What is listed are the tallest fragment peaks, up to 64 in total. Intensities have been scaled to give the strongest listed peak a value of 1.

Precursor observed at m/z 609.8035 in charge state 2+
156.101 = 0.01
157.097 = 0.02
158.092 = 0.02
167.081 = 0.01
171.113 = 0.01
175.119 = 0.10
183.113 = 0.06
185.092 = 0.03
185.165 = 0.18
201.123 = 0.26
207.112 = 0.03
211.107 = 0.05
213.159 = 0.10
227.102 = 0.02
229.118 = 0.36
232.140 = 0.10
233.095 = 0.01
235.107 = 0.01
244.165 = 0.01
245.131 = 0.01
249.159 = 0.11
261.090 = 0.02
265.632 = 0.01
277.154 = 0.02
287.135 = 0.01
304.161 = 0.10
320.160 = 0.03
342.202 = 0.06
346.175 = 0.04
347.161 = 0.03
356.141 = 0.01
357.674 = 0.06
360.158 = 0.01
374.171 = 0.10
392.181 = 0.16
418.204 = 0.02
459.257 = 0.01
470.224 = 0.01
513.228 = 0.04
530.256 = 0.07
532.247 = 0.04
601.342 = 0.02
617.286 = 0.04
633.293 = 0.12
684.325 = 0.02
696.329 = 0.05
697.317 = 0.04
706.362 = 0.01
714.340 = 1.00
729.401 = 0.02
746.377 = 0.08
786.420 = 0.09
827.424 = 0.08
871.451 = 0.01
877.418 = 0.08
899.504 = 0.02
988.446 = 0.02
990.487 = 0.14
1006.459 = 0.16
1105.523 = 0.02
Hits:
#1 EVYIPSPEER (99%)
Modified residues: none | Chemical formula: C54H83N13O19 | Calculated monoisotopic mass: 1217.5928 Da | Precursor error: -0.3 ppm | Explained intensity: 66% | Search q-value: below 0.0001 | Protein match: Oligopeptide/dipeptide ABC transporter, ATP-binding protein (SPO3777, Q5LLY8) | Species: Ruegeria pomeroyi | Precursor neutral mass: 1217.592 Da
Ion assignments:
175.12: y1
304.16: y2
530.26: y4
617.29: y5
714.34: y6
357.67: y6^2
827.42: y7
990.49: y8
229.12: b2
392.18: b3
158.09: y1-NH3
287.14: y2-NH3
513.23: y4-NH3
696.33: y6-H2O
697.32: y6-NH3
211.11: b2-H2O
374.17: b3-H2O
201.12: a2
157.10: int(PS-CO)
167.08: int(PS-H2O)
185.09: int(PS)
227.10: int(PE)
249.16: int(YI-CO)
277.15: int(YI)
Probable second peptide in the scan: IVEMLTNADGR (2+, m/z 609.81): b2 213.16, y2 232.14, b3 342.20, y4 418.20, y5 532.25, y6 633.29, y7 746.38, y8 877.42, y9 1006.46, y10 1105.52

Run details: Species in the dataset: Alteromonas macleodii and Ruegeria pomeroyi DSS-3. Conditions of this sample: strain: DSS-3; material: cells; medium: acetate. The protein sample was treated with trypsin for digestion. The instrument in this experiment was Orbitrap Fusion.